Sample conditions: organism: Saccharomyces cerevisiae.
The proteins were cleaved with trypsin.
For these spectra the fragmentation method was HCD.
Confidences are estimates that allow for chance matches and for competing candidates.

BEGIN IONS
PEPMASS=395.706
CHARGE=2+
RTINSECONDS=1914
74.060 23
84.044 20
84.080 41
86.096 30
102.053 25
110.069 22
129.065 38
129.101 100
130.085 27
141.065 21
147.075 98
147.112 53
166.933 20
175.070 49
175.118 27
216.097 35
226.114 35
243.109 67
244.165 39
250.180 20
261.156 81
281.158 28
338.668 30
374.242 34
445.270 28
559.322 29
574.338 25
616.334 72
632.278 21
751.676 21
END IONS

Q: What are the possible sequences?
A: SSGNALNK (confidence 99%)

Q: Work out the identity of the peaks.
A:
129.101,y1-H2O
147.075,a2
261.156,y2
616.334,y6
243.109,internal GNA
147.112,y1
175.070,b2
84.080,imm. K-NH3
374.242,y3
86.096,imm. L/I
559.322,y5
445.270,y4
130.085,y1-NH3

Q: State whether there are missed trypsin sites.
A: No site was missed.